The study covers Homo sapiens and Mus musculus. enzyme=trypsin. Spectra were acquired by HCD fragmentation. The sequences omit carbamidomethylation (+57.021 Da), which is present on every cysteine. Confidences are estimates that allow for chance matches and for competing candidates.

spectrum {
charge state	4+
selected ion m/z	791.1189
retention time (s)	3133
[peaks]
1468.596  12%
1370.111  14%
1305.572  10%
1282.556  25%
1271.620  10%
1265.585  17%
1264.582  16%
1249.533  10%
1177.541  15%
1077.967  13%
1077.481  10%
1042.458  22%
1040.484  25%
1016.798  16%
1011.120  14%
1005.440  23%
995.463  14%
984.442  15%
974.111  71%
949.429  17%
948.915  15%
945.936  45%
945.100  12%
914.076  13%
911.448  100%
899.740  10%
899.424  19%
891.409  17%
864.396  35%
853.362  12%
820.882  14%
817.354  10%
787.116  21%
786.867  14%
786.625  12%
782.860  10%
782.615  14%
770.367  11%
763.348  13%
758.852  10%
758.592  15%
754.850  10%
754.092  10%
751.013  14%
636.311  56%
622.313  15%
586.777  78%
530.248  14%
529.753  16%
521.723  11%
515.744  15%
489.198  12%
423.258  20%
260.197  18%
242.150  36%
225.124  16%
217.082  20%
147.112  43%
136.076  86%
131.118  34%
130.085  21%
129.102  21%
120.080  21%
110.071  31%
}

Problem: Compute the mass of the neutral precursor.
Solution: A neutral mass of 3160.446 Da follows from (m/z − 1.00728) × 4.

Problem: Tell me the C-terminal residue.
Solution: K = lysine.

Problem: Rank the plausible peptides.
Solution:
#1 IQSHSRGEYNVYSTFQSHEPEFDYLK (confidence 99%)

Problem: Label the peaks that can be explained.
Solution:
110.071	imm(H)
120.080	imm(F)
129.102	y1-H2O
130.085	y1-NH3
136.076	imm(Y)
147.112	y1
225.124	b2-NH3
242.150	b2
260.197	y2
423.258	y3
489.198	int. PEFD
529.753	b9++
586.777	b10++
636.311	b11++
751.013	b19+++
770.367	y12++
786.625	precursor-H2O++++
786.867	precursor-NH3++++
787.116	precursor-NH3++++ 13C
820.882	y13++
864.396	y14++
899.424	y22+++
911.448	y7
945.100	y23+++
945.936	y15++
949.429	b16++
974.111	y24+++
984.442	b17-NH3++
995.463	y16++
1016.798	y25+++
1040.484	y8
1177.541	y9
1264.582	y10
1265.585	y10 13C
1271.620	b11
1370.111	b23++

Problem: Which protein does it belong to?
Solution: Serine/threonine-protein phosphatase 2A 55 kDa regulatory subunit B alpha isoform (PPP2R2A, P63151, Homo sapiens), residues 63 to 88; number of other genes with the same peptide: 1.

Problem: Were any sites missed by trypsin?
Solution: The chain stayed uncut after R6, which makes 1.